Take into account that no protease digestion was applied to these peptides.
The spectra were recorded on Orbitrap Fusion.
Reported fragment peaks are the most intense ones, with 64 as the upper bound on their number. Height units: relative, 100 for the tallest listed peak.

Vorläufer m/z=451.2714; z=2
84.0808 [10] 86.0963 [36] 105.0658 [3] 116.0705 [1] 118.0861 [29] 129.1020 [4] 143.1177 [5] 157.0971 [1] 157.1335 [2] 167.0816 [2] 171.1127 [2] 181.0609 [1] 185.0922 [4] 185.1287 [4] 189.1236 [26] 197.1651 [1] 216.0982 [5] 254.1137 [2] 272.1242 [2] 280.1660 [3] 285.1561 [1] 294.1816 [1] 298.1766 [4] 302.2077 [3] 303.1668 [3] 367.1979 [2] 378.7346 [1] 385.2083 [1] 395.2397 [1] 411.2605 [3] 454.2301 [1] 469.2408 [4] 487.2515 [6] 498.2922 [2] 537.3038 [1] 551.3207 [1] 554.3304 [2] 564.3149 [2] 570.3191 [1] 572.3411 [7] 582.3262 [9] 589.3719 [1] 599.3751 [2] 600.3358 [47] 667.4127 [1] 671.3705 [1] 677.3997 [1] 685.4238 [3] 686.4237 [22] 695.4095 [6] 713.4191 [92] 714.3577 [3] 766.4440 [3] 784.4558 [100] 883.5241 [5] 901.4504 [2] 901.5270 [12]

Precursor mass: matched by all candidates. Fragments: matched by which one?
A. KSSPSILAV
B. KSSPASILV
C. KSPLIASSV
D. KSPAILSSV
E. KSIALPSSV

A
Matching b and y ions: 9 for A, 5 for B, 2 for C, 2 for D and 2 for E.

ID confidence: near certain, 99%
Identified fragments:
- 84.08: imm K-NH3
- 86.10: imm L/I
- 118.09: y1
- 157.10: internal-SP-CO
- 157.13: internal-LA-CO
- 167.08: internal-SP-H2O
- 171.11: y2-H2O
- 185.09: internal-SP
- 185.13: internal-LA
- 189.12: y2
- 254.11: internal-SSP-H2O
- 272.12: internal-SSP
- 280.17: internal-PSI-H2O
- 285.16: b3-H2O
- 298.18: internal-PSI
- 302.21: y3
- 303.17: b3
- 385.21: internal-SPSI
- 411.26: internal-PSIL
- 469.24: b5-H2O
- 487.25: b5
- 572.34: a6
- 582.33: b6-H2O
- 599.38: y6
- 600.34: b6
- 685.42: a7
- 695.41: b7-H2O
- 713.42: b7
- 766.44: b8-H2O
- 784.46: b8